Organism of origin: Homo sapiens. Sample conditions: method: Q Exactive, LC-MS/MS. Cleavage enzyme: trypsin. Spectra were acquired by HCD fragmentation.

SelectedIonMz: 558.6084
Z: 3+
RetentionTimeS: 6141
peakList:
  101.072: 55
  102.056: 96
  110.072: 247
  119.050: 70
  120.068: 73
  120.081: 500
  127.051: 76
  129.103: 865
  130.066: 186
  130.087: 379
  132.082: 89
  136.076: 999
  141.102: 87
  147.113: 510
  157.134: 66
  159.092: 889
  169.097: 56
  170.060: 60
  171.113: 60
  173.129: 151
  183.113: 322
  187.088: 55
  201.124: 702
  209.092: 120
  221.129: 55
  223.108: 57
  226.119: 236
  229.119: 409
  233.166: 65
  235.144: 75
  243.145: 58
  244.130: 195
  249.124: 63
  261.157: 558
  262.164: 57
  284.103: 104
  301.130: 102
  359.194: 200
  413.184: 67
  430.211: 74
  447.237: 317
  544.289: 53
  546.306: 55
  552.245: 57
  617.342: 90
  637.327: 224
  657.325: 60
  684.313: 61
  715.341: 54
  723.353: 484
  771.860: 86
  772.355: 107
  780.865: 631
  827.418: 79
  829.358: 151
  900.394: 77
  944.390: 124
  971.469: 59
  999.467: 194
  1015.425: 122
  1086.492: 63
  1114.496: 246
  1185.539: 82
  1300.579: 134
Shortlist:
#1 IN[Deamidated]GDWQRADAVWNK - 99%
PTMs: deamidation on N2
Formula: C74H108N22O23
Matched intensity: 55%
Cleavages seen: 9 of 13
Annotation: 147.113 = y1 | 261.157 = y2 | 447.237 = y3 | 546.306 = y4 | 617.342 = y5 | 544.289 = y9²⁺ | 637.327 = y10²⁺ | 723.353 = y12²⁺ | 780.865 = y13²⁺ | 229.119 = b2 | 129.103 = y1-H2O | 130.087 = y1-NH3 | 243.145 = y2-H2O | 244.130 = y2-NH3 | 430.211 = y3-NH3 | 715.341 = y6-NH3 | 771.860 = y13-H2O²⁺ | 772.355 = y13-NH3²⁺ | 201.124 = a2 | 171.113 = int(AV) | 301.130 = int(WN) | 101.072 = immonium Q | 159.092 = immonium W